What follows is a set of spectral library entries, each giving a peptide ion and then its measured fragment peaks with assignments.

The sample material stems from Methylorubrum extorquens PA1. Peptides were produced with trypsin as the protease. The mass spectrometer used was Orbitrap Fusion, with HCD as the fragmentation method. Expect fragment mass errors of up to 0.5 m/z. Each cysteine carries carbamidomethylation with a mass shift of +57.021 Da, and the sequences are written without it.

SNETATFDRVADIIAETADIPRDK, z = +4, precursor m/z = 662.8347
1) 115.02:20%
2) 120.22:20% "F immonium"
3) 157.12:24%
4) 173.06:20%
5) 185.05:25% "b2-NH3+"
6) 201.08:25%
7) 202.09:52% "b2+"
8) 202.95:15%
9) 314.43:45%
10) 331.12:13% "b3+"
11) 369.08:15%
12) 387.10:21%
13) 397.12:16%
14) 427.31:19%
15) 458.32:30% "y8++"
16) 515.27:49% "y4+"
17) 516.20:14% "y4+ iso1"
18) 522.80:19% "y9++"
19) 549.53:13%
20) 556.49:13%
21) 557.30:12%
22) 558.34:28% "y10++"
23) 568.66:20%
24) 586.10:13%
25) 595.45:20%
26) 614.82:35% "y11++"
27) 615.69:12%
28) 618.45:18%
29) 624.15:20%
30) 627.69:20%
31) 628.39:52% "y5+"
32) 629.37:20% "y5+ iso1"
33) 634.51:13%
34) 645.73:13%
35) 651.33:18%
36) 652.52:12%
37) 654.26:30% "b12++"
38) 676.78:15%
39) 694.02:15%
40) 716.47:41% "y19+++"
41) 730.32:13%
42) 733.99:33%
43) 735.79:27%
44) 740.11:100% "y20+++"
45) 743.31:58% "y6+"
46) 744.50:19% "y6+ iso1"
47) 752.67:24%
48) 767.85:24%
49) 773.81:83% "y21+++"
50) 810.82:31%
51) 814.55:48% "y7+"
52) 815.46:28% "y7+ iso1"
53) 816.69:69% "y22+++"
54) 817.55:31%
55) 849.29:14% "b8-NH3+"
56) 853.49:13%
57) 876.29:20%
58) 915.45:24% "y8+"
59) 918.21:17% "b17++"
60) 989.66:13%
61) 1044.63:26% "y9+"
62) 1102.66:20%
63) 1115.61:21% "y10+"
64) 1116.57:14% "y10+ iso1"
Est. probability: 99%